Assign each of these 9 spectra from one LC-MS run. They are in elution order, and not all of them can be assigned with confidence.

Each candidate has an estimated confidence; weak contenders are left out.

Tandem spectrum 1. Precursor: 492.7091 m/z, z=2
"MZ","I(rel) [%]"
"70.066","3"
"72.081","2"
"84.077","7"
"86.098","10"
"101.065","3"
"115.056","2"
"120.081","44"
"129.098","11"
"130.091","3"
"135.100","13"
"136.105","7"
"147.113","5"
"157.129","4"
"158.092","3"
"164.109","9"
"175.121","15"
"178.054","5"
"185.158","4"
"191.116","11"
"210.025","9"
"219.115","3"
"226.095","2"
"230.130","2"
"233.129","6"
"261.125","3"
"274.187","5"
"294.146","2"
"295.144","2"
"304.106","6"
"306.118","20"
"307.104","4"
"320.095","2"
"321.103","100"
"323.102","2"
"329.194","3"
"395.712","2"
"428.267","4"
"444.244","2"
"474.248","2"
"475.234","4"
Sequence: FANDENM(+15.99)K, high, 90%
Precursor mass error: +1.8 ppm
Marked peaks: 120.08 is imm(F), 191.12 is a2, 147.11 is y1, 219.12 is b2, 294.15 is y2

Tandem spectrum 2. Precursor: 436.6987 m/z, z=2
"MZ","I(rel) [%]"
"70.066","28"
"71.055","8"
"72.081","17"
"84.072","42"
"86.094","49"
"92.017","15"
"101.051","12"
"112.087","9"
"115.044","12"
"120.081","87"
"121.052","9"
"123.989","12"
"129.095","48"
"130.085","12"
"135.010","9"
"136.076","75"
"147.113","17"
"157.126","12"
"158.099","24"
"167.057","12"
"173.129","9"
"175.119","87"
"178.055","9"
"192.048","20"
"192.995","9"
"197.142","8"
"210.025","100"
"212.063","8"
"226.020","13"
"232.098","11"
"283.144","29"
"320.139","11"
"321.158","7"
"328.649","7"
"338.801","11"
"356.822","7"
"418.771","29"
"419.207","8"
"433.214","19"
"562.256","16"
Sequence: FYESGNR, high, 95%
Precursor mass error: +0.5 ppm
Marked peaks: 175.12 is y1, 120.08 is imm(F), 136.08 is imm(Y), 283.14 is a2, 433.21 is y4, 562.26 is y5, 112.09 is imm(R-NH3)

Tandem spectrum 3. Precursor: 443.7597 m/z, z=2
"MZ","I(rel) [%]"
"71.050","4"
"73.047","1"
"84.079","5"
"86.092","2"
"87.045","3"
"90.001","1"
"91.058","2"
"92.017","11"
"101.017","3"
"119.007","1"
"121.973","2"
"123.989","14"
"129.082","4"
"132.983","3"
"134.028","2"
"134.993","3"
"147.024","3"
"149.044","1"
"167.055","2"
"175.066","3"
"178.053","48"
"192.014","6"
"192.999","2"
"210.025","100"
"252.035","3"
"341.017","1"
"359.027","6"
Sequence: KLQNLDR, low, 60%
Marked peaks: no assignments

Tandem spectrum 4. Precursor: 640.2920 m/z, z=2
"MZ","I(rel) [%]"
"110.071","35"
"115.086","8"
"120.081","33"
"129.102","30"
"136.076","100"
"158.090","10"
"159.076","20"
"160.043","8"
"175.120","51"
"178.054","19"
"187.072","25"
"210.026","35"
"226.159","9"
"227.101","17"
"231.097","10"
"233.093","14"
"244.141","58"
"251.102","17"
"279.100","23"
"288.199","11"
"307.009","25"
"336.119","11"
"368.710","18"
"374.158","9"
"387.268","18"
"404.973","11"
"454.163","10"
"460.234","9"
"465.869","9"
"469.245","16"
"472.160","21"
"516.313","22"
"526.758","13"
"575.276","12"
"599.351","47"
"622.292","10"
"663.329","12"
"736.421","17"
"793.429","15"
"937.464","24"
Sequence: YDGSGHM(+15.99)EVLR, very high, 99%
Precursor mass error: +2.5 ppm
Marked peaks: 136.08 is imm(Y), 175.12 is y1, 599.35 is y5-CH4SO, 110.07 is imm(H), 279.10 is b2, 516.31 is y4, 387.27 is y3, 251.10 is a2, 793.43 is y7-CH4SO, 336.12 is b3, 288.20 is y2, 158.09 is y1-NH3

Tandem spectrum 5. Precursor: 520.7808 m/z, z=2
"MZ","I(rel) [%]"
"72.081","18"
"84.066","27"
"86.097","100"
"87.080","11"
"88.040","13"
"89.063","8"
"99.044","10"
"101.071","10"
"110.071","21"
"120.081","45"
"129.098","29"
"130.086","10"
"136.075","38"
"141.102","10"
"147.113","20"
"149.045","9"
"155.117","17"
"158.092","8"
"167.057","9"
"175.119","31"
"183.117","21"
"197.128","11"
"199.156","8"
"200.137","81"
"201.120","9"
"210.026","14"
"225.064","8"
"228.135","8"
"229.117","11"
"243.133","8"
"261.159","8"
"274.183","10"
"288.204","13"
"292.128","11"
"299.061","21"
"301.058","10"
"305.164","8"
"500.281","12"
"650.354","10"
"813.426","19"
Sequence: NIYQLSFR, high, 90%
Precursor mass error: +1.9 ppm
Marked peaks: 86.10 is imm(L/I), 200.14 is a2, 120.08 is imm(F), 136.08 is imm(Y), 175.12 is y1, 813.43 is y6, 292.13 is internal YQ, 650.35 is y5, 101.07 is imm(Q), 228.14 is b2, 158.09 is y1-NH3, 305.16 is y2-NH3

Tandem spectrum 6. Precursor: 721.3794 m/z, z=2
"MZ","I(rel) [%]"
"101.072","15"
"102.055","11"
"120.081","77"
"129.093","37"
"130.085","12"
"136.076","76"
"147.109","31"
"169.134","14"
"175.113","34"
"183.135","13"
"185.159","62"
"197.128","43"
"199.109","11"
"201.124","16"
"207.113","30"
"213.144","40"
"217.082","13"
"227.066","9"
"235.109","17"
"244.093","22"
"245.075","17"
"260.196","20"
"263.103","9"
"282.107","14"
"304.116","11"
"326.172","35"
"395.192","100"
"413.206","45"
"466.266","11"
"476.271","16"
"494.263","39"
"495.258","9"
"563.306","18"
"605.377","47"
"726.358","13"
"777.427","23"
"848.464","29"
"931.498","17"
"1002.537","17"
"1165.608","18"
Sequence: VIYAM(+15.99)AGDGLLFR, high, 90%
Precursor mass error: +0.5 ppm
Marked peaks: 120.08 is imm(F), 136.08 is imm(Y), 605.38 is y5, 848.46 is y8, 777.43 is y7, 244.09 is internal AGD, 1165.61 is y11-CH4SO, 931.50 is y9-CH4SO, 1002.54 is y10-CH4SO

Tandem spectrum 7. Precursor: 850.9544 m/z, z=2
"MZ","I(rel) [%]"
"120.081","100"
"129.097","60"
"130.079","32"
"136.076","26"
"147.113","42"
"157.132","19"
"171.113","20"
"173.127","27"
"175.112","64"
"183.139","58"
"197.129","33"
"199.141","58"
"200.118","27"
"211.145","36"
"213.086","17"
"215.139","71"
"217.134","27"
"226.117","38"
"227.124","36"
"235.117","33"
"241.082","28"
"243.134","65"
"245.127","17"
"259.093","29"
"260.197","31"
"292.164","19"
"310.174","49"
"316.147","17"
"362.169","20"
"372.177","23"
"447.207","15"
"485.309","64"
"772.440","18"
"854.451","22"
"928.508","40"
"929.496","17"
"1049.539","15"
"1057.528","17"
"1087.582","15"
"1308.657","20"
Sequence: LEEEIDSLAQELALK, high, 90%
Precursor mass error: +3.7 ppm
Marked peaks: 215.14 is a2, 243.13 is b2, 147.11 is y1, 260.20 is y2, 372.18 is b3

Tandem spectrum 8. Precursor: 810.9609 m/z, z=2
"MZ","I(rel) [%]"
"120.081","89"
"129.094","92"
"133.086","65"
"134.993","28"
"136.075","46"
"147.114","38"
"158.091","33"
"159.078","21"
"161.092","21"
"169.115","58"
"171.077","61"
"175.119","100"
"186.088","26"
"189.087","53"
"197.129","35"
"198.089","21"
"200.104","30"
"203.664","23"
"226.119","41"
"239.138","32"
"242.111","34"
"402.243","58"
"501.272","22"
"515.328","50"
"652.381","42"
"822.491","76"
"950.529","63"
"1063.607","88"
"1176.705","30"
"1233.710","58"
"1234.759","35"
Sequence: TSAQGILQGLHLGLGR, high, 90%
Precursor mass error: -2.2 ppm
Marked peaks: 175.12 is y1, 822.49 is y8, 171.08 is b2-H2O, 402.24 is y4, 189.09 is b2, 515.33 is y5, 652.38 is y6, 242.11 is b3-H2O, 158.09 is y1-NH3, 1176.71 is y11, 161.09 is a2

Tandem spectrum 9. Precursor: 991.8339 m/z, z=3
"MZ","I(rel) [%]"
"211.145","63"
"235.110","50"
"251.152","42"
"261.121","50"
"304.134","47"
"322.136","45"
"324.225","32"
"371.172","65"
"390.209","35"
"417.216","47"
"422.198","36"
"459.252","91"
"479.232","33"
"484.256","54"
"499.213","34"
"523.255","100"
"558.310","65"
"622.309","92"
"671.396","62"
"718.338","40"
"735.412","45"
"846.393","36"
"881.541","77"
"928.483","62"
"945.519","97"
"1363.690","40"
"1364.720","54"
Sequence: YASILMGISDGVGTLSGM(+15.99)VC(+57.02)PIIVGAM(+15.99)TK, very low, 35% or YASILM(+15.99)GISDGVGTLSGMVC(+57.02)PIIVGAM(+15.99)TK, very low, 25%
The site of the modification is ambiguous.
Marked peaks (top candidate): 523.26 is y5, 881.54 is y9-CH4SO, 371.17 is internal C(+57.02)PI, 484.26 is internal C(+57.02)PII, 235.11 is b2, 417.22 is b4-H2O, 304.13 is b3-H2O, 735.41 is y7, 322.14 is b3, 324.23 is internal PII

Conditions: Sample species: Mus musculus. The study asks how aging changes the amount and protein cargo of extracellular vesicles in the mouse brain. EV fractions were isolated from hemibrains of 4-, 12- and 22-month-old mice (6 per age, both sexes) and profiled by label-free proteomics. Hemibrains collagenase-digested, differential centrifugation, sucrose gradient ultracentrifugation (EV fraction 2); 5 µg protein SDS-PAGE, three gel fractions per lane, trypsin digestion; LC-MS/MS on Q Exactive HF-X; spectral counting. Recorded for this sample: strain: C57BL/6J; material: brain extracellular vesicles. Peptides were produced with trypsin as the protease.